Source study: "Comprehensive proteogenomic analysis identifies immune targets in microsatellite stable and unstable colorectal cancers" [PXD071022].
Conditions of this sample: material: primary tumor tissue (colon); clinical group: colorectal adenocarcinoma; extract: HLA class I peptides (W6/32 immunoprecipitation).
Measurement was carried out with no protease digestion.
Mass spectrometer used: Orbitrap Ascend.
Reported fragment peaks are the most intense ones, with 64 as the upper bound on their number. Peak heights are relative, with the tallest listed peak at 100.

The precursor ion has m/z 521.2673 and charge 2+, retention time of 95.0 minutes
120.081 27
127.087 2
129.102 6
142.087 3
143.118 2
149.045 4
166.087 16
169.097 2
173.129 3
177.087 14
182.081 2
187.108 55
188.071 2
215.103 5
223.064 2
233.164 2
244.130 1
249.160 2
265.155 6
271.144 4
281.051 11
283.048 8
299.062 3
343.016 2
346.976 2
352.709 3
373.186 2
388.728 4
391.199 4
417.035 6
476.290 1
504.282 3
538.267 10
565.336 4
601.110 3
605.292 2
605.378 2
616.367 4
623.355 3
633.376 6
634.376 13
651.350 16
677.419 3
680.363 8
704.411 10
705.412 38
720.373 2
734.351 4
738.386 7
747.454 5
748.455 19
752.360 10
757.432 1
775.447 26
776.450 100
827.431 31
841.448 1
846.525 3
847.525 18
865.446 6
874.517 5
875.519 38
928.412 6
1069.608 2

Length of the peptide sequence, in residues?
Length: 9 residues.

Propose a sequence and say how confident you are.
* DVFDKFISA [secure, 99%]

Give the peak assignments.
y2 177.087; y5 565.336; y6 680.363; y7 827.431; b2 215.103; b5 605.292; b6 752.360; b7 865.446; b6-H2O 734.351; a2 187.108; int FDK 391.199; int KFIS 476.290; int DKFI 504.282; int FDKF 538.267; immonium F 120.081
Probable second peptide in the scan: RYLTVAAVF (2+, m/z 520.30): y1 166.087; y2 265.155; b5 633.376; b6 704.411; b7 775.447; b8 874.517